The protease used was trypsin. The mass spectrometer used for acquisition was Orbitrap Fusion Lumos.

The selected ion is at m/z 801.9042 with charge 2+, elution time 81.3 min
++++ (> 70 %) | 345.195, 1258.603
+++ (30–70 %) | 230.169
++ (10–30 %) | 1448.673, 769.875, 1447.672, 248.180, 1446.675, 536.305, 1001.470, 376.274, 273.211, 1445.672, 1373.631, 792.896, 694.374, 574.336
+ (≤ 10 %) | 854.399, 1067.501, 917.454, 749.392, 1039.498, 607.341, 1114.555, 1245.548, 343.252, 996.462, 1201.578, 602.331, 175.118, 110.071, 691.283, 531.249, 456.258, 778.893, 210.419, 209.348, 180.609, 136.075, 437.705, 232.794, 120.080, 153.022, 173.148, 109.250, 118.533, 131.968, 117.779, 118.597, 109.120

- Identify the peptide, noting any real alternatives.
  1. (tmt)-N(deam)GSLFC(cam)SAC(cam)K(tmt)	confident

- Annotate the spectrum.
  - y(1), 376.274
- y(2), 536.305
- y(3), 607.341
- y(4), 694.374
- y(5), 854.399
- y(6), 1001.470
- y(7), 1114.555
- y(8), 1201.578
- y(9), 1258.603
- b(1), 345.195
- b(4), 602.331
- b(5), 749.392
- b(7), 996.462
- b(8), 1067.501
- a(4), 574.336
- a(8), 1039.498
- prec-H2O++, 792.896
- immonium F, 120.080
- whole tag, 230.169

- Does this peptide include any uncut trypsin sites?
  The peptide contains none.

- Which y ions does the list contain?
  y1, y2, y3, y4, y5, y6, y7, y8 and y9.